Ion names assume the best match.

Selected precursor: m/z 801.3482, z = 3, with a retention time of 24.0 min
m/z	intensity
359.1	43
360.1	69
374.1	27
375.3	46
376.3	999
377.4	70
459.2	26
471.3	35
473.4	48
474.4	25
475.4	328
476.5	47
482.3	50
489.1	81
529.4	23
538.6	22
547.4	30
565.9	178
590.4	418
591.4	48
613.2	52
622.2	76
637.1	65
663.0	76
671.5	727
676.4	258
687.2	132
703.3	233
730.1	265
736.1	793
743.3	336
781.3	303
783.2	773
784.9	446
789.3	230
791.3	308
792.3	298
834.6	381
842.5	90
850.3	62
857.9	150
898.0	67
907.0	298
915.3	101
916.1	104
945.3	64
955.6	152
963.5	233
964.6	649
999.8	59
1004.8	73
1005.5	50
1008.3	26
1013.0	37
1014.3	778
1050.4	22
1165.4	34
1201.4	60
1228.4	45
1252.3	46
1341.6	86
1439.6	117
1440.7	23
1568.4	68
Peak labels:
376.3  y1+
475.4  y2+
590.4  y3+
834.6  y5+
963.5  y6+
482.3  y6++
547.4  b3+
676.4  b4+
613.2  b8++
1439.6  b10+
784.9  b11++
842.5  b12++
907.0  b13++
964.6  b14++
1014.3  b15++
529.4  b3-H2O+
1341.6  b10-H3PO4+
671.5  b10-H3PO4++
736.1  b11-H3PO4++
857.9  b13-H3PO4++
898.0  b13-H2O++
915.3  b14-H3PO4++
955.6  b14-H2O++
377.4  y1+ 13C
476.5  y2+ 13C
591.4  y3+ 13C
1440.7  b10+ 13C
Possible peptides: {"(tmt)-ESTES(ph)S(ph)NTTIEDEDVK(tmt)": "45%", "(tmt)-ESTES(ph)SNT(ph)TIEDEDVK(tmt)": "20%", "(tmt)-ESTESS(ph)NT(ph)TIEDEDVK(tmt)": "15%", "another sequence or form": "20%"}
Positional isomers that this scan does not fully resolve.
Protein: Calcium/calmodulin-dependent protein kinase type II subunit delta (CAMK2D, Q13557) | Location: 329-344 | Species: Homo sapiens

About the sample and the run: In terms of species, the sample is from Homo sapiens. Proteins were digested with trypsin. Instrument of acquisition: Orbitrap Fusion Lumos. Fragment masses are of low resolution, good to about 0.5 m/z.